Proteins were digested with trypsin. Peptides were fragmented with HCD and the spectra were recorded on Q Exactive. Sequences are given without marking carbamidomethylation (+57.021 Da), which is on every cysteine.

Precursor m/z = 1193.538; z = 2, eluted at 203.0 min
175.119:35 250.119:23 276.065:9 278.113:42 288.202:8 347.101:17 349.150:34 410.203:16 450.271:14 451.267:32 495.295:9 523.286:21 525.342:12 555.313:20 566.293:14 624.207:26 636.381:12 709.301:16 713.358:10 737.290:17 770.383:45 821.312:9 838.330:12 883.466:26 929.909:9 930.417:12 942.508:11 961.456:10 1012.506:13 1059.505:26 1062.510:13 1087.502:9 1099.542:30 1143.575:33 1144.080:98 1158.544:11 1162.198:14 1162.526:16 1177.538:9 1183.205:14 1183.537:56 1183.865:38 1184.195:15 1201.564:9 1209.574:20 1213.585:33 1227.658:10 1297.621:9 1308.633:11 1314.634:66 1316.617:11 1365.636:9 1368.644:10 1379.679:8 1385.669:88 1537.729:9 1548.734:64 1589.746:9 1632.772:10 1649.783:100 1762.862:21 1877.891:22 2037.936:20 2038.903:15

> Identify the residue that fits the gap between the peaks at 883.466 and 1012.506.
A gap of 129.040 fits glutamate (E), residue mass 129.043.

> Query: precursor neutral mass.
By the relation M = (m/z − 1.00728) × 2, M is 2385.061 Da.

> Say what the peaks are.
175.119 [y1], 288.202 [y2], 451.267 [y3], 566.293 [y4], 713.358 [y5], 770.383 [y6], 883.466 [y7], 1012.506 [y8], 1099.542 [y9], 1213.585 [y10], 1314.634 [y11], 1385.669 [y12], 1548.734 [y13], 1649.783 [y14], 1762.862 [y15], 1877.891 [y16], 2037.936 [y17], 278.113 [b2], 349.150 [b3], 624.207 [b5], 737.290 [b6], 1368.644 [y12-NH3], 821.312 [b7-NH3], 250.119 [a2], 709.301 [a6], 276.065 [internal CD], 347.101 [internal ACD]

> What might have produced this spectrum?
NYACDITYATNSELGFDYLR (0.99)

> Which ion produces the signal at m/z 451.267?
m/z 451.267 is assigned as y3, that is, the last 3 residues (YLR), charge 1+.

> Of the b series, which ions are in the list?
b2, b3, b5 and b6.

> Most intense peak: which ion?
m/z 1649.783, ion y14, the last 14 residues (TYATNSELGFDYLR), charge 1+.

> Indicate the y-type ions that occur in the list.
y1, y2, y3, y4, y5, y6, y7, y8, y9, y10, y11, y12, y13, y14, y15, y16 and y17.